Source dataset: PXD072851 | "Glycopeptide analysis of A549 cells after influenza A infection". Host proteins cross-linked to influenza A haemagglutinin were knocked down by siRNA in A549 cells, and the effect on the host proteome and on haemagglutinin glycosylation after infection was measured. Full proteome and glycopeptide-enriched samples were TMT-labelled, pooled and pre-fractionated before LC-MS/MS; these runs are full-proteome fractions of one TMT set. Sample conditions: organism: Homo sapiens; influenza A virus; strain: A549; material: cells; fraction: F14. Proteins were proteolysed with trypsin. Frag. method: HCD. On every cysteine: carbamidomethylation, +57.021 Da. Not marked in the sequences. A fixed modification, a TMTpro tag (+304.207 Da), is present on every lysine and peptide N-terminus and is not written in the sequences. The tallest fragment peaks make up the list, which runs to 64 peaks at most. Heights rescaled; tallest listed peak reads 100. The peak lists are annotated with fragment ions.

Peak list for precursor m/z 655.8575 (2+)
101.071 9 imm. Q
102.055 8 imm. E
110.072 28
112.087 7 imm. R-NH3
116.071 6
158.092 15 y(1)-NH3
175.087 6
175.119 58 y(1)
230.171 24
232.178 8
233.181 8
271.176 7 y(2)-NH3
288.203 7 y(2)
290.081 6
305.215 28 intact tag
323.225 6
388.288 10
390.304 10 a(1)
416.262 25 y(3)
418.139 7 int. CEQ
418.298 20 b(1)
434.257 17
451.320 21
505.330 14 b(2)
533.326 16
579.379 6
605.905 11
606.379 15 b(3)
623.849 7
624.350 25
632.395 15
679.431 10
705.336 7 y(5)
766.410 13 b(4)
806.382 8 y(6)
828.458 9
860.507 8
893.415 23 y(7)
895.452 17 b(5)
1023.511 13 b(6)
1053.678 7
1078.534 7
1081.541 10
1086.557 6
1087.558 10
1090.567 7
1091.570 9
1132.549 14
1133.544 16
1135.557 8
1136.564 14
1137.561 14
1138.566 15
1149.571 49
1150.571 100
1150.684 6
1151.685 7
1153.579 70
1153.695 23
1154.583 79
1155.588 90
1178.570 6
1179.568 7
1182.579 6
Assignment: LSTCEQLR
Certainty: confident
Modifications: only the fixed ones
Mass error: +1.5 ppm
Intensity explained: 27%
Bond coverage: 7 of 7
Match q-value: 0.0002
Source protein: Phosphatidylinositol N-acetylglucosaminyltransferase subunit Q (PIGQ, Q9BRB3)
Species: Homo sapiens
Measured neutral mass: 1309.700 Da
Order not fixed by the main ion series: none